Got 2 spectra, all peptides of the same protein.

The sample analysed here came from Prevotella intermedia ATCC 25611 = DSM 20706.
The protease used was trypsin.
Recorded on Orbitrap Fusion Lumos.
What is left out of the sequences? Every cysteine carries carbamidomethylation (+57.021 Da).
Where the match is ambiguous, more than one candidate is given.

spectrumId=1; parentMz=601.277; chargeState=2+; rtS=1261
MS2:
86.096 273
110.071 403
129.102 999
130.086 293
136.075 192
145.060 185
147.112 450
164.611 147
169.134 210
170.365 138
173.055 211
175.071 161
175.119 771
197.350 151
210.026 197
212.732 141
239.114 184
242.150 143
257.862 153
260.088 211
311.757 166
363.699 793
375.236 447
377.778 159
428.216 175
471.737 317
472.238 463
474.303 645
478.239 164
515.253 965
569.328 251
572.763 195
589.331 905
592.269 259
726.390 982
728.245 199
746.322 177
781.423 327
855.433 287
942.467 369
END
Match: GDSSEHDVSLR
Match confidence: 99%
Other contenders: none in contention
Marked peaks: 175.119 -> y1, 375.236 -> y3, 474.303 -> y4, 589.331 -> y5, 726.390 -> y6, 363.699 -> y6^2+, 855.433 -> y7, 428.216 -> y7^2+, 942.467 -> y8, 471.737 -> y8^2+, 515.253 -> y9^2+, 572.763 -> y10^2+, 173.055 -> b2, 260.088 -> b3, 728.245 -> b7, 145.060 -> a2, 592.269 -> precursor-H2O^2+, 175.071 -> internal SS, 86.096 -> Imm-L/I, 110.071 -> Imm-H

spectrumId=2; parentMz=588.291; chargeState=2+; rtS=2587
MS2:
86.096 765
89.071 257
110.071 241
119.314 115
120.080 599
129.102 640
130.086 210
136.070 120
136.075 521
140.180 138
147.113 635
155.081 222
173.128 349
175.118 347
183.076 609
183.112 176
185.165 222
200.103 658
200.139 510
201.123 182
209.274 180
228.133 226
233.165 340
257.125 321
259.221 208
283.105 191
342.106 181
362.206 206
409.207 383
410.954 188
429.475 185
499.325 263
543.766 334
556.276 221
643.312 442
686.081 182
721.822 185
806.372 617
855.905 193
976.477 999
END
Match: AQGLYSFFDK
Match confidence: 99%
Other contenders: none in contention
Marked peaks: 147.113 -> y1, 409.207 -> y3, 556.276 -> y4, 643.312 -> y5, 806.372 -> y6, 976.477 -> y8, 200.103 -> b2, 257.125 -> b3, 129.102 -> y1-H2O, 130.086 -> y1-NH3, 543.766 -> y9-H2O^2+, 183.076 -> b2-NH3, 86.096 -> Imm-L/I, 120.080 -> Imm-F, 136.075 -> Imm-Y

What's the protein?
D-alanine--D-alanine ligase (ddl, A0A2M8TVZ4).

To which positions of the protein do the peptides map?
GDSSEHDVSLR (14-24), AQGLYSFFDK (26-35).

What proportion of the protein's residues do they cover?
A total of 21 of 331 residues (6%).